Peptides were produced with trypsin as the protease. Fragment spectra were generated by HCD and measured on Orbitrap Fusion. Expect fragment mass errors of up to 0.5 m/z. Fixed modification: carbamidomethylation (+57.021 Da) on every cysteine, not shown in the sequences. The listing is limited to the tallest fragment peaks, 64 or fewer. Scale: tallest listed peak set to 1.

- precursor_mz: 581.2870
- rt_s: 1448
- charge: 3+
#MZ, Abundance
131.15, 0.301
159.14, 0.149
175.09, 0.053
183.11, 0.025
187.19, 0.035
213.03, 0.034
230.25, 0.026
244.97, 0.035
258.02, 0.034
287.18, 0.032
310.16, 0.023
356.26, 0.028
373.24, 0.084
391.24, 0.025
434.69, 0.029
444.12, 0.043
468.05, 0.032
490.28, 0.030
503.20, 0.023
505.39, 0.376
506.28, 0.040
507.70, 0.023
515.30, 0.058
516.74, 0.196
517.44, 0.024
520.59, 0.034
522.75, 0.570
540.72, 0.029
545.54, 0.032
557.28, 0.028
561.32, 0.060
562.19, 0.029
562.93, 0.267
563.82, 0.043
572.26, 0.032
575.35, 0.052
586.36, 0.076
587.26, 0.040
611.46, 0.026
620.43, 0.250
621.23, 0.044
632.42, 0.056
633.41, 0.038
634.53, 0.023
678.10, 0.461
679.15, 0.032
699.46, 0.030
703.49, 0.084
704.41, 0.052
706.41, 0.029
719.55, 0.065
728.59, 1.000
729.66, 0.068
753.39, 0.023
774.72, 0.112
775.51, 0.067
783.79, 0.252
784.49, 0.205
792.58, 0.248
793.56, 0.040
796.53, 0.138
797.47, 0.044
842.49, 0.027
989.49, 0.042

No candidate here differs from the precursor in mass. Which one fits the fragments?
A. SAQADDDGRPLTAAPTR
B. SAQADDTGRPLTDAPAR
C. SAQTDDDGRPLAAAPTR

Selected: C, SAQTDDDGRPLAAAPTR. Count of matched b and y ions: 16 for A, 6 for B and 19 for C.

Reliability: very strong
Fragment assignments: 728.59 -> y14^2+, 678.10 -> y13^2+, 505.39 -> y10^2+, 131.15 -> a2, 562.93 -> y11^2+, 620.43 -> y12^2+, 792.58 -> y15^2+, 784.49 -> b16^2+, 159.14 -> b2, 796.53 -> y8, 373.24 -> y3, 586.36 -> y6, 515.30 -> y5, 175.09 -> y1, 797.47 -> y8 isotope, 587.26 -> y6 isotope, 287.18 -> b3, 699.46 -> y7, 356.26 -> y3-NH3, 503.20 -> b5